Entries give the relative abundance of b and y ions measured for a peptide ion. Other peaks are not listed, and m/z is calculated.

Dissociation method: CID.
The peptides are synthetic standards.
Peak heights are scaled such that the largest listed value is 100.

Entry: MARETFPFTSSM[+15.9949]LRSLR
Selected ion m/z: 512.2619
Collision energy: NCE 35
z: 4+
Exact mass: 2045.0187
175.119(1) <y1>
180.097(1) <b3(2+)>
203.085(1) <b2>
215.478(1) <y5(3+)>
264.490(1) <y6(3+)>
266.172(1) <y4(2+)>
288.203(9) <y2>
293.501(1) <y7(3+)>
295.142(1) <b5(2+)>
322.511(1) <y8(3+)>
322.714(1) <y5(2+)>
356.194(3) <y9(3+)>
368.676(13) <b6(2+)>
375.235(1) <y3>
396.231(2) <y6(2+)>
405.217(1) <y10(3+)>
417.202(8) <b7(2+)>
437.568(100) <y11(3+)>
439.747(3) <y7(2+)>
483.263(8) <y8(2+)>
486.590(3) <y12(3+)>
488.229(2) <b4>
490.737(11) <b8(2+)>
520.273(1) <y13(3+)>
531.336(1) <y4>
533.787(17) <y9(2+)>
541.260(3) <b9(2+)>
557.938(1) <b14(3+)>
563.287(1) <y14(3+)>
584.776(1) <b10(2+)>
589.276(2) <b5>
607.322(14) <y10(2+)>
615.321(3) <y15(3+)>
624.643(10) <b16(3+)>
639.000(3) <y16(3+)>
655.848(38) <y11(2+)>
701.810(2) <b12(2+)>
729.382(1) <y12(2+)>
736.345(29) <b6>
791.456(1) <y6>
833.397(1) <b7>
836.403(1) <b14(2+)>
844.427(1) <y14(2+)>
878.488(1) <y7>
936.461(1) <b16(2+)>
965.520(1) <y8>
980.466(1) <b8>

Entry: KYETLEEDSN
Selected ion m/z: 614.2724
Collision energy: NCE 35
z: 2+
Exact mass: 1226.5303
220.093(9) <y2>
292.166(4) <b2>
318.174(2) <b5(2+)>
335.120(15) <y3>
421.208(29) <b3>
447.216(7) <b7(2+)>
464.162(41) <y4>
504.730(7) <b8(2+)>
522.256(16) <b4>
548.246(17) <b9(2+)>
593.205(56) <y5>
635.340(96) <b5>
706.289(17) <y6>
764.383(100) <b6>
807.337(34) <y7>
893.425(56) <b7>
936.379(6) <y8>
1008.452(32) <b8>
1095.484(62) <b9>
1099.443(1) <y9>

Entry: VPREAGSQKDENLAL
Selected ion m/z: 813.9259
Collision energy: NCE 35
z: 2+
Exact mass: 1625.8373
316.223(1) <y3>
349.185(1) <b7(2+)>
353.230(3) <b3>
413.214(1) <b8(2+)>
430.266(1) <y4>
477.262(2) <b9(2+)>
482.272(6) <b4>
509.264(1) <y9(2+)>
534.775(6) <b10(2+)>
537.775(1) <y10(2+)>
553.309(12) <b5>
559.309(2) <y5>
599.297(9) <b11(2+)>
610.331(9) <b6>
656.318(16) <b12(2+)>
674.336(3) <y6>
697.363(9) <b7>
712.860(71) <b13(2+)>
715.865(8) <y13(2+)>
748.379(100) <b14(2+)>
764.392(14) <y14(2+)>
802.430(5) <y7>
825.421(25) <b8>
930.489(2) <y8>
953.516(27) <b9>
1017.521(2) <y9>
1068.543(24) <b10>
1074.543(3) <y10>
1145.580(3) <y11>
1197.586(12) <b11>
1274.622(2) <y12>
1311.629(2) <b12>
1424.713(1) <b13>
1430.723(1) <y13>
1495.750(1) <b14>
1527.776(1) <y14>

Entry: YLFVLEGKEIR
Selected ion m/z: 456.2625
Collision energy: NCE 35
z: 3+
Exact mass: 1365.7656
175.119(1) <y1>
209.126(1) <y3(2+)>
273.174(1) <y4(2+)>
277.155(24) <b2>
288.203(1) <y2>
301.685(5) <y5(2+)>
366.206(1) <y6(2+)>
417.246(1) <y3>
422.748(6) <y7(2+)>
424.223(4) <b3>
472.282(13) <y8(2+)>
475.771(1) <b8(2+)>
523.292(1) <b4>
540.292(1) <b9(2+)>
545.816(100) <y9(2+)>
602.358(16) <y10(2+)>
602.362(16) <y5>
636.376(1) <b5>
731.405(1) <y6>
765.418(1) <b6>
822.440(1) <b7>
844.489(1) <y7>
943.557(1) <y8>
950.535(1) <b8>
1079.577(1) <b9>

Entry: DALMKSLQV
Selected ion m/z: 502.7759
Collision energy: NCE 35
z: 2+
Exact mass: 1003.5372
187.071(28) <b2>
246.145(13) <y2>
280.149(1) <b5(2+)>
300.155(63) <b3>
353.202(2) <y6(2+)>
359.229(5) <y3>
380.207(2) <b7(2+)>
409.744(63) <y7(2+)>
431.196(42) <b4>
444.236(81) <b8(2+)>
445.262(2) <y8(2+)>
446.261(16) <y4>
559.291(11) <b5>
574.356(55) <y5>
646.323(4) <b6>
705.396(100) <y6>
759.407(54) <b7>
818.480(35) <y7>
887.466(63) <b8>
889.518(2) <y8>

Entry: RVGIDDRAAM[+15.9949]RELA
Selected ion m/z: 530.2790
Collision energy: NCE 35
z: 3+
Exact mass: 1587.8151
157.103(1) <b3(2+)>
203.139(1) <y2>
256.177(1) <b2>
271.158(1) <b5(2+)>
313.198(1) <b3>
318.163(1) <y5(2+)>
332.182(1) <y3>
353.681(1) <y6(2+)>
389.200(1) <y7(2+)>
406.722(4) <b7(2+)>
426.282(3) <b4>
442.241(1) <b8(2+)>
467.250(41) <y8(2+)>
477.759(2) <b9(2+)>
488.283(1) <y4>
524.764(11) <y9(2+)>
541.309(100) <b5>
551.277(1) <b10(2+)>
582.277(1) <y10(2+)>
629.328(1) <b11(2+)>
635.318(2) <y5>
638.819(1) <y11(2+)>
656.336(10) <b6>
667.330(2) <y12(2+)>
706.355(3) <y6>
716.864(4) <y13(2+)>
750.391(1) <b13(2+)>
777.392(3) <y7>
812.437(1) <b7>
883.474(1) <b8>
933.493(1) <y8>
954.512(1) <b9>
1048.520(1) <y9>
1163.547(1) <y10>

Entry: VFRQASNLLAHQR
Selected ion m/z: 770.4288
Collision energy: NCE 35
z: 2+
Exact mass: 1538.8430
247.144(4) <b2>
303.178(14) <y2>
345.190(5) <b6(2+)>
369.224(6) <y6(2+)>
402.212(1) <b7(2+)>
403.245(38) <b3>
426.246(3) <y7(2+)>
440.236(46) <y3>
458.754(5) <b8(2+)>
505.281(10) <y9(2+)>
511.274(56) <y4>
515.296(4) <b9(2+)>
531.304(9) <b4>
569.310(4) <y10(2+)>
602.341(12) <b5>
619.344(18) <b11(2+)>
624.358(51) <y5>
647.360(18) <y11(2+)>
683.373(46) <b12(2+)>
689.373(11) <b6>
720.895(24) <y12(2+)>
737.442(45) <y6>
803.416(18) <b7>
851.485(54) <y7>
916.500(19) <b8>
938.517(49) <y8>
1009.554(64) <y9>
1029.584(54) <b9>
1100.621(100) <b10>
1137.612(93) <y10>
1237.680(47) <b11>
1293.714(1) <y11>
1365.739(49) <b12>

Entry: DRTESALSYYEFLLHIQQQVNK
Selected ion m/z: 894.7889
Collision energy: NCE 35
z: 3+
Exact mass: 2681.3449
261.156(6) <y2>
272.135(1) <b2>
295.132(1) <b5(2+)>
360.224(8) <y3>
373.183(3) <b3>
387.193(3) <b7(2+)>
429.246(3) <y7(2+)>
488.283(9) <y4>
497.775(35) <y8(2+)>
502.226(15) <b4>
512.241(5) <b9(2+)>
554.317(6) <y9(2+)>
589.258(7) <b5>
593.772(4) <b10(2+)>
610.859(9) <y10(2+)>
616.341(15) <y5>
658.294(13) <b11(2+)>
660.295(9) <b6>
684.393(19) <y11(2+)>
731.828(21) <b12(2+)>
744.400(44) <y6>
748.915(7) <y12(2+)>
773.379(27) <b7>
788.370(19) <b13(2+)>
830.446(20) <y13(2+)>
844.912(18) <b14(2+)>
857.484(100) <y7>
860.411(19) <b8>
911.978(6) <y14(2+)>
913.441(70) <b15(2+)>
955.494(10) <y15(2+)>
969.983(58) <b16(2+)>
994.543(96) <y8>
1012.036(10) <y16(2+)>
1023.474(23) <b9>
1034.013(69) <b17(2+)>
1047.555(10) <y17(2+)>
1091.071(18) <y18(2+)>
1098.042(54) <b18(2+)>
1107.627(49) <y9>
1155.592(12) <y19(2+)>
1162.071(94) <b19(2+)>
1186.537(15) <b10>
1206.116(9) <y20(2+)>
1211.605(95) <b20(2+)>
1220.711(28) <y10>
1268.627(81) <b21(2+)>
1315.580(29) <b11>
1367.779(6) <y11>
1462.649(16) <b12>
1496.822(3) <y12>
1575.733(13) <b13>
1659.885(2) <y13>
1688.817(27) <b14>
1822.949(1) <y14>
1825.875(2) <b15>
1938.960(1) <b16>

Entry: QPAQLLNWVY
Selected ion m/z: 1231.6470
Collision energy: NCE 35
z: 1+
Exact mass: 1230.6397
425.214(1) <b4>
467.229(1) <y3>
538.298(3) <b5>
581.272(2) <y4>
651.382(12) <b6>
694.356(2) <y5>
765.425(11) <b7>
807.440(7) <y6>
935.499(18) <y7>
951.505(28) <b8>
1006.536(5) <y8>
1050.573(100) <b9>
1103.588(3) <y9>